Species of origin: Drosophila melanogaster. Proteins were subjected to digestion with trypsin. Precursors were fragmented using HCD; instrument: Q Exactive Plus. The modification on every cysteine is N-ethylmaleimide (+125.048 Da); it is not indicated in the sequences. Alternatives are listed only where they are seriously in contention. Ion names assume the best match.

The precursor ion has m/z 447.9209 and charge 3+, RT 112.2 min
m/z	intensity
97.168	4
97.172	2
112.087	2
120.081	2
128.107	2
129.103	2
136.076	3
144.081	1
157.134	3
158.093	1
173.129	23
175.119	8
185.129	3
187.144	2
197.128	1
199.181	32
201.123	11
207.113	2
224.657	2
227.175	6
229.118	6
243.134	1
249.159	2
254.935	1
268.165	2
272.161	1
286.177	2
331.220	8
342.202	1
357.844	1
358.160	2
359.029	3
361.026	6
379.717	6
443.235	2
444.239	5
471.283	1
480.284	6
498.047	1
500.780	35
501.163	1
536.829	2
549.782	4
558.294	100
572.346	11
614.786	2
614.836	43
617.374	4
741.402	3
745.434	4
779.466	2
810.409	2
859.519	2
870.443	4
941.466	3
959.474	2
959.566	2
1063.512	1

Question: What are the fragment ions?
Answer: Imm-R-NH3 at 112.087; y1-NH3 at 158.093; y1 at 175.119; a2 at 199.181; b2 at 227.175; internal-ID at 229.118; internal-LE at 243.134; y2 at 331.220; b3 at 342.202; internal-DLE at 358.160; y6++ at 379.717; y3-NH3 at 443.235; y7++ at 444.239; y8++ at 500.780; y9-NH3++ at 549.782; y9++ at 558.294; y10++ at 614.836; y6-NH3 at 741.402; y7-NH3 at 870.443

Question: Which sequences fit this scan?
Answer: IIDLEANIERR (99%)
Likely also present: SIALTIQSINKR [z=3] - b2 at 201.123; b3 at 272.161; y5 at 617.374; y6 at 745.434; y8 at 959.566